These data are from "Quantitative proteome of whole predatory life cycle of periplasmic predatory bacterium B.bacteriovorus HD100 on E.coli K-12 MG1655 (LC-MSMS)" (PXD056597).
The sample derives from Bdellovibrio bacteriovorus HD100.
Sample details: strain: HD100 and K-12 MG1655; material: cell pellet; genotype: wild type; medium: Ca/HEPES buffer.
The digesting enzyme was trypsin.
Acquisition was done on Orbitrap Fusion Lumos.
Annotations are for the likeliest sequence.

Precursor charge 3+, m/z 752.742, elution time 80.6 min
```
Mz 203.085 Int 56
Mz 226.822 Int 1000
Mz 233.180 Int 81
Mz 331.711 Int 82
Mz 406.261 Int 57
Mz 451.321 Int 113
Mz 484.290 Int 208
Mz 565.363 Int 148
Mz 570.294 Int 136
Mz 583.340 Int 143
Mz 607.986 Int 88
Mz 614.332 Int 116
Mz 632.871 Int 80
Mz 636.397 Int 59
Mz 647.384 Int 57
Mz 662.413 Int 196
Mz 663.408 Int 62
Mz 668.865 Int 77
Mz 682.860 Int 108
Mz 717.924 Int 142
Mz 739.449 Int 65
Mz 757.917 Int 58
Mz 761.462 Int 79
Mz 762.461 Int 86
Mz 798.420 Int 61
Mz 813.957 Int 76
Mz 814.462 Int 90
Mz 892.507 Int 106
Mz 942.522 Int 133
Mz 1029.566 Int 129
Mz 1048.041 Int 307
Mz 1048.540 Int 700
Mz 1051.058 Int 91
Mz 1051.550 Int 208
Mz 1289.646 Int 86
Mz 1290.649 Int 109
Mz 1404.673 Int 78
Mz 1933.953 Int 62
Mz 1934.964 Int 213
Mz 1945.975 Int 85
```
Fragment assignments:
484.290,b(3)^2+
1029.566,y(8)
614.332,b(5)^2+
1290.649,y(10) 13C
682.860,b(6)^2+
892.507,y(7)
1289.646,y(10)
761.462,y(6)
1404.673,y(11)
Likeliest peptide: [+304.2071]-K[+304.2071]DDMEHMVNIFIR
P(correct): 90%
Mods: a TMTpro tag on the N-terminus and a TMTpro tag on K1 | From protein: Probable transcriptional regulatory protein zraR (Bd3360, Q6MI19) | Position in protein: 314-326 | Measured neutral mass: 2255.204 Da